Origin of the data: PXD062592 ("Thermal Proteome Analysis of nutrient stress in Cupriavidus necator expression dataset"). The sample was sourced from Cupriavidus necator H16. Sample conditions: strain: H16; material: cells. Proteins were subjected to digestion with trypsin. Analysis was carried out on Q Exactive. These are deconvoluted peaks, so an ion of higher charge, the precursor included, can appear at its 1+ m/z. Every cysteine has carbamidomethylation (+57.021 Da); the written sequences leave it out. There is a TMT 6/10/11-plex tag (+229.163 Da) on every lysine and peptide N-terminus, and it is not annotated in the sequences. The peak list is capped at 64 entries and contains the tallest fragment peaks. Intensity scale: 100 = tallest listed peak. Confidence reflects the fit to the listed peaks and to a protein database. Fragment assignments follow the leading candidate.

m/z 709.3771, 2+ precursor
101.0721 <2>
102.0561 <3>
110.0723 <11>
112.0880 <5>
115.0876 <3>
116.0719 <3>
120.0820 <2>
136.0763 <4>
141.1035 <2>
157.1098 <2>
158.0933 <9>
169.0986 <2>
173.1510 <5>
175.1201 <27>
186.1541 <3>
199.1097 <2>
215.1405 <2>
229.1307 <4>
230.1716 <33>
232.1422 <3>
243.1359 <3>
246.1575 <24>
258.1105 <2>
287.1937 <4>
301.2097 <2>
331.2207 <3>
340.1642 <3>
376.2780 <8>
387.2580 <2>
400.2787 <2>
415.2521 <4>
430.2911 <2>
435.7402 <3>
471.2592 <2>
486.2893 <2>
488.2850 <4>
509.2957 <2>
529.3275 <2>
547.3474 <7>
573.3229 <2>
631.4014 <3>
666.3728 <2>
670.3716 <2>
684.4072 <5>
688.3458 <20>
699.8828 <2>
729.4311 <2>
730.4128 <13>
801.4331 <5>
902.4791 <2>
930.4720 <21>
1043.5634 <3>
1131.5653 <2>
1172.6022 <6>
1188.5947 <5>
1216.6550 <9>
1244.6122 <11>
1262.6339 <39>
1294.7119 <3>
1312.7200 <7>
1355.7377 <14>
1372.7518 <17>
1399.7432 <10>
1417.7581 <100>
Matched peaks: 175.1201: y1; 246.1575: y2; 488.2850: y4; 730.4128: y6; 1131.5653: y10; 287.1937: b1; 415.2521: b2; 486.2893: b3; 573.3229: b4; 688.3458: b5; 801.4331: b6; 930.4720: b7; 1043.5634: b8; 1172.6022: b9; 157.1098: y1-H2O; 158.0933: y1-NH3; 229.1307: y2-NH3; 471.2592: y4-NH3; 387.2580: a2; 902.4791: a7; 1417.7581: precursor; 101.0721: imm. Q; 102.0561: imm. E; 112.0880: imm. R-NH3; 230.1716: cleaved tag
Top hit: GQASDIEIQ(+0.98)AR, probability 0.99
Calculated mass: 1416.7412 Da | Precursor mass error: -1.1 ppm | Intensity explained: 59% | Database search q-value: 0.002 | Protein match: ATP-dependent Clp protease proteolytic subunit (clpP, Q0KBK4) | Position in protein: 153-163 | Neutral mass: 1416.740 Da